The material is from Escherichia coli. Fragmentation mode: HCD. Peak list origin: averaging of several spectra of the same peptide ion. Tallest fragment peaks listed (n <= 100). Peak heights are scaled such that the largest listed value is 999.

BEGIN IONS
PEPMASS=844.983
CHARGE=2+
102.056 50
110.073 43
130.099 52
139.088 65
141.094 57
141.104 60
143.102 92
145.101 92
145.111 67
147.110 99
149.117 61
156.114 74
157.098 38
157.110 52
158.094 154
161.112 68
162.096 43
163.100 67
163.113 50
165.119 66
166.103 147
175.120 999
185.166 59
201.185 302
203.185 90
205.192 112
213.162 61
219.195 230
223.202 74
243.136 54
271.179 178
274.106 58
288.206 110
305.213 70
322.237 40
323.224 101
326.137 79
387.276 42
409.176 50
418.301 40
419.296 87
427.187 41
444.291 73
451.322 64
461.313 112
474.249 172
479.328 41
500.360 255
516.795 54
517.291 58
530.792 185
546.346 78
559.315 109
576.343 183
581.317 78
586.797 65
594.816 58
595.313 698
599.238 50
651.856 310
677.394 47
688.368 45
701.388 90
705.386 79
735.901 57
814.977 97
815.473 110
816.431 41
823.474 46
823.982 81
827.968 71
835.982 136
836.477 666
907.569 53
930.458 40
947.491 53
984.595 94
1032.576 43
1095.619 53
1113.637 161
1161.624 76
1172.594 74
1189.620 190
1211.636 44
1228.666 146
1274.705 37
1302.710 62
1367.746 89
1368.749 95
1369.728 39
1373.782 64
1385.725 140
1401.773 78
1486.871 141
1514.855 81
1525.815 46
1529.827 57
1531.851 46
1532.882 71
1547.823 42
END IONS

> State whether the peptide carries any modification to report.
Affirmative: an iTRAQ 8-plex tag on the N-terminus.

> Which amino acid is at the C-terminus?
Arginine, symbol R.

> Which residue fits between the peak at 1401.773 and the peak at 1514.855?
The gap equals 113.082 and corresponds to leucine or isoleucine (L/I), which has a residue mass of 113.084.

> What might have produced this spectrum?
[iTRAQ8plex]-RDEQNLELVLR
Posterior probability: 99%

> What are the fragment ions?
* 175.120 = y1+ +R
* 288.206 = y2+ +L
* 387.276 = y3+ +V
* 500.360 = y4+ +L
* 984.595 = y8+
* 1113.637 = y9+ +E
* 1228.666 = y10+ +D
* 461.313 = b1+ +[iTRAQ8plex]-R
* 576.343 = b2+ +D
* 705.386 = b3+ +E
* 947.491 = b5+ +QN
* 474.249 = b5++
* 530.792 = b6++ +L
* 1189.620 = b7+ +E
* 595.313 = b7++
* 1302.710 = b8+ +L
* 651.856 = b8++
* 1401.773 = b9+ +V
* 701.388 = b9++
* 1514.855 = b10+ +L
* 157.110 = y1-H2O+
* 158.094 = y1-NH3+
* 271.179 = y2-NH3+
* 1095.619 = y9-H2O+
* 1211.636 = y10-NH3+
* 559.315 = b2-NH3+
* 688.368 = b3-NH3+
* 816.431 = b4-NH3+
* 930.458 = b5-NH3+
* 1172.594 = b7-NH3+
* 586.797 = b7-NH3++
* 677.394 = a3+
* 1161.624 = a7+
* 1274.705 = a8+
* 1373.782 = a9+
* 1486.871 = a10+
* 835.982 = precursor-H2O++
* 836.477 = precursor-NH3++
* 185.166 = int(LV-CO)
* 213.162 = int(LV)
* 243.136 = int(LE)
* 102.056 = immonium E
* 305.213 = intact tag

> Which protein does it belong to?
Nucleoid-associated protein YejK (yejK, P33920), residues 16 to 26.